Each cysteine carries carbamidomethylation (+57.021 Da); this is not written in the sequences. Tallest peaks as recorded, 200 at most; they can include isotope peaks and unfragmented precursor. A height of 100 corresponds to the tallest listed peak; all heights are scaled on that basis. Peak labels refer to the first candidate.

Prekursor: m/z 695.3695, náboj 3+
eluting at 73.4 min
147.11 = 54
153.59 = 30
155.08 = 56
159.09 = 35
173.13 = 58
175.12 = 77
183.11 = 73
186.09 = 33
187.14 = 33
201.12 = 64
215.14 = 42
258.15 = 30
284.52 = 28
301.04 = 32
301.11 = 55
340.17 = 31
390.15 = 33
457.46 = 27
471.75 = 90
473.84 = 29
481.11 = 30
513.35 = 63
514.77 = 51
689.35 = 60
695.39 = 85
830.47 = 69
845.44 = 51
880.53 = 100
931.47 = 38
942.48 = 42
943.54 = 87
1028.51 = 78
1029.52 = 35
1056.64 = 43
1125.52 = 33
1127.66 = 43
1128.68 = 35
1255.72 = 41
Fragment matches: 147.11 y1; 513.35 y4; 830.47 y7; 943.54 y8; 1056.64 y9; 1127.66 y10; 1255.72 y11; 942.48 y19++; 201.12 b2; 183.11 b2-H2O; 173.13 a2; 186.09 internal GGA; 301.11 internal ADGG
Interpretation: LSADGGADAAQAILTTDLRPK (90%)
Elemental formula: C88H150N26O32
Calculated mass: 2083.0909 Da
Matched intensity: 38%
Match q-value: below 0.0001
From protein: Arginine biosynthesis bifunctional protein ArgJ (argJ, A0A0K2GBD1)
Position in protein: 136-156

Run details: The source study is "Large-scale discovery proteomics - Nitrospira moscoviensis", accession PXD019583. Taxon: Nitrospira moscoviensis. Sample details: run type: fraction series; strain: M-1; genome: NZ_CP011801.1; material: cells; medium: NOB mineral salts medium with nitrite; setting: membrane bioreactor, steady state; extract: soluble protein fraction, high pH reversed-phase fractionated; fraction: high pH fraction 8. Digestion of the proteins employed trypsin. The instrument in this experiment was Q Exactive.